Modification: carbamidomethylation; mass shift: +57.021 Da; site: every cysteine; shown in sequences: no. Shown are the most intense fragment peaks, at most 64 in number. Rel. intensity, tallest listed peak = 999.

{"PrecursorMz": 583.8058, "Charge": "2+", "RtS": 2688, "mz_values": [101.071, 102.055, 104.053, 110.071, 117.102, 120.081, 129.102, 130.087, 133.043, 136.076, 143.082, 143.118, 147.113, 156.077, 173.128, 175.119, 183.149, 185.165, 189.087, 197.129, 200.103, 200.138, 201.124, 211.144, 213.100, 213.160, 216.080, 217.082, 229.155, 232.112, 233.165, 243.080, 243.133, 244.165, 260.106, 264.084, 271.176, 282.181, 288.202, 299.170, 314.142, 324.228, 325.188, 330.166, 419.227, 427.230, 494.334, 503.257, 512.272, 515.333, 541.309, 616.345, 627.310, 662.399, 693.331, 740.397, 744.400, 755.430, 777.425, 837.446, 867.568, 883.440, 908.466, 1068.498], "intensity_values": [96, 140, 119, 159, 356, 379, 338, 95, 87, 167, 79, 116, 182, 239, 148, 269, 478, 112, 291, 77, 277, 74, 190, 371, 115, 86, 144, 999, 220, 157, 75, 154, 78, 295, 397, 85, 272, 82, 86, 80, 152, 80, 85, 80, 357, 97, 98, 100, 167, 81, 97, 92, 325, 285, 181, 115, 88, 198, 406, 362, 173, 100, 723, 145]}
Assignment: SELPIAELTGH
Reliability: 99%
Also possible: none
Share of listed intensity explained: 27%
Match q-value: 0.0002
Peptide ends: one end was not made by the enzyme
Order not fixed by the main ion series: S1-E2, P4-I5, A6-E7
Fragment ions: 156.077 y1, 213.100 y2, 314.142 y3, 427.230 y4, 627.310 y6, 837.446 y8, 419.227 y8^2, 217.082 b2, 330.166 b3, 189.087 a2, 282.181 int(PIA), 324.228 int(LPI), 102.055 imm. E, 110.071 imm. H

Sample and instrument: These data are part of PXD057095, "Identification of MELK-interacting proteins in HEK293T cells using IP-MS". The biological material was derived from Homo sapiens. Sample details: strain: HEK293T; material: cell lysate; extract: anti-FLAG immunoprecipitate, 3×FLAG peptide eluate; time: 48 h after transfection. Proteins were digested with trypsin. Mass spectrometer Q Exactive HF, fragmentation HCD.